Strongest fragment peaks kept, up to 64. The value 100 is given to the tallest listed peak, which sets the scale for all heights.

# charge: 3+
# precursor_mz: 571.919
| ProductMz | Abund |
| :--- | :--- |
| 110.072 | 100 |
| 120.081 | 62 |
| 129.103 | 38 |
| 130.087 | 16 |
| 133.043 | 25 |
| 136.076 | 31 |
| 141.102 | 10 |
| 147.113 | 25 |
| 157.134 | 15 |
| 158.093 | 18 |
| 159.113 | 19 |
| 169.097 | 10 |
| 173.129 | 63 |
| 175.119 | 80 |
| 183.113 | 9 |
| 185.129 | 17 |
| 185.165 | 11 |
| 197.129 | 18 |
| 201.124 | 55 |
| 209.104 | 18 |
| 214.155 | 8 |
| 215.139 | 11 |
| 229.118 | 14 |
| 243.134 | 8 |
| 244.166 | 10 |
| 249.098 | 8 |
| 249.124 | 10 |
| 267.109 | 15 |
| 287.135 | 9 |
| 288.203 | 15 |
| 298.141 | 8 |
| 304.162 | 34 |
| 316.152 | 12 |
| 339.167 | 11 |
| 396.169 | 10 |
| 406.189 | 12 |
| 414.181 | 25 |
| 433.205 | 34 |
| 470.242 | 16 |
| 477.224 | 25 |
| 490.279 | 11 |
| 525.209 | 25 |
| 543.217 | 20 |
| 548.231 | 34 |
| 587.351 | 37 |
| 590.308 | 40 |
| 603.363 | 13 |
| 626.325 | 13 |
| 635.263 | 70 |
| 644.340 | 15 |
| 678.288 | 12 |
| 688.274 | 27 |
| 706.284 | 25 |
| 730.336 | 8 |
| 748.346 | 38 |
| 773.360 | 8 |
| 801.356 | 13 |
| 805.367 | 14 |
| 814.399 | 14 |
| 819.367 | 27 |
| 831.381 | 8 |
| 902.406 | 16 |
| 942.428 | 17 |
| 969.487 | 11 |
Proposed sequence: EFHEYLM[Oxidation]LSDEER
Chance of being right: 0.98
Lower-ranked matches: none
Monoisotopic mass: 1712.7352 Da | Cleavages seen: 10 of 12 | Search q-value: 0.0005 | Order not shown by the fragments: E1-H3
Peak identities: 110.072 imm(H) | 175.119 y(1) | 635.263 y(5) | 173.129 internal-LS-CO | 120.081 imm(F) | 201.124 internal-LS | 748.346 y(6) | 548.231 y(4) | 433.205 y(3) | 304.162 y(2) | 136.076 imm(Y) | 819.367 b(6) | 688.274 b(5)-H2O | 706.284 b(5) | 525.209 b(4)-H2O | 414.181 b(3) | 543.217 b(4) | 158.093 y(1)-NH3 | 902.406 b(7)-CH4SO | 267.109 internal-HE | 801.356 b(6)-H2O | 678.288 a(5) | 316.152 internal-LSD | 249.124 a(2) | 396.169 b(3)-H2O | 287.135 y(2)-NH3 | 183.113 internal-LS-H2O | 298.141 internal-LSD-H2O | 730.336 y(6)-H2O | 831.381 y(7)-CH4SO | 249.098 internal-HE-H2O

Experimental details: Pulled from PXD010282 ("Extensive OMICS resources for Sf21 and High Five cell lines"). The study covers Spodoptera frugiperda and Trichoplusia ni. Recorded for this sample: strain: Sf21; material: cells; extract: tryptic peptides, high pH reversed-phase prefractionated; method: MaxQuant Andromeda peak list, HCD FTMS. Proteins were digested with trypsin. Multiply charged fragments may be listed at their singly charged m/z, since the data were charge-deconvoluted.